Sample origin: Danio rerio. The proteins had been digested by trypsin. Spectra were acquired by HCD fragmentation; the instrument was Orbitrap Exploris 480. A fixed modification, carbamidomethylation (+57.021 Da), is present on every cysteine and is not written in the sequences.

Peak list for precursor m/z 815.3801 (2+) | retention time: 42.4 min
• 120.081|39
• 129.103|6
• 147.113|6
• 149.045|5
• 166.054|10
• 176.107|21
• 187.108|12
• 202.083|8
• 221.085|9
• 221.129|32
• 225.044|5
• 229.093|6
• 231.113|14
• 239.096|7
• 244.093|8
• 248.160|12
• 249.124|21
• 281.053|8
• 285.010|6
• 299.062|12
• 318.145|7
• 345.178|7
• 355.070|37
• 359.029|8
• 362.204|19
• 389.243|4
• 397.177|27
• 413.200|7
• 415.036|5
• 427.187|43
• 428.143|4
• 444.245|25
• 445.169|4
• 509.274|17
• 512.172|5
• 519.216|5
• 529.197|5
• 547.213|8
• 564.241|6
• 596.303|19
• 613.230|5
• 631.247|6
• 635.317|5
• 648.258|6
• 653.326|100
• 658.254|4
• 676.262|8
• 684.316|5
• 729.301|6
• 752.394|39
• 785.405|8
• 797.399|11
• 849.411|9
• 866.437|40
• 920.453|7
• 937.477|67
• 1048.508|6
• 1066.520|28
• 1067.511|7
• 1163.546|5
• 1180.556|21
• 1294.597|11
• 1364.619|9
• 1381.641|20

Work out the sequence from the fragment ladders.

The neutral mass of the precursor (m/z 815.3801, 2+) is 1628.746 Da.

y ladder, read from the C-terminal end, beginning with water plus a proton (19.018):
y1 147.113: +128.095 = K
y2 248.160: +101.047 = T
y3 362.204: +114.044 = N
y4 509.274: +147.070 = F
y5 596.303: +87.029 = S
y6 653.326: +57.023 = G
y7 752.394: +99.068 = V
y8 866.437: +114.043 = N
y9 937.477: +71.040 = A
y10 1066.520: +129.043 = E
y11 1180.556: +114.036 = N
y12 1294.597: +114.041 = N
y13 1381.641: +87.044 = S
Step from the last y ion to MH+: 248.11 = a gap that may be F + T (this step gives no order)

The b ladder begins at 1.007 (a proton) and is read from the N-terminus:
b2 249.124: +248.117 = a gap that may be F + T (this step gives no order)
b? 564.241: +315.117 = a gap that may be E + W (this step gives no order)

Together the steps give {248.117}SNNEANVGSFNTK, with each open stretch written as its mass.

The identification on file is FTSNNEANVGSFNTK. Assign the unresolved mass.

Gap 248.117 -> FT (248.116)
Total: 1628.743 Da calculated, 1628.746 Da from the precursor.

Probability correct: 0.99
Assignments:
* 120.081 = immonium F
* 129.103 = y1-H2O
* 147.113 = y1
* 202.083 = internal-SN
* 221.129 = a2
* 229.093 = internal-NN
* 231.113 = b2-H2O
* 244.093 = internal-NE
* 248.160 = y2
* 249.124 = b2
* 318.145 = b3-H2O
* 345.178 = y3-NH3
* 362.204 = y3
* 445.169 = internal-SNNE
* 509.274 = y4
* 547.213 = b5-NH3
* 564.241 = b5
* 596.303 = y5
* 635.317 = y6-H2O
* 653.326 = y6
* 676.262 = b6-NH3
* 752.394 = y7
* 849.411 = y8-NH3
* 866.437 = y8
* 920.453 = y9-NH3
* 937.477 = y9
* 1048.508 = y10-H2O
* 1066.520 = y10
* 1163.546 = y11-NH3
* 1180.556 = y11
* 1294.597 = y12
* 1364.619 = y13-NH3
* 1381.641 = y13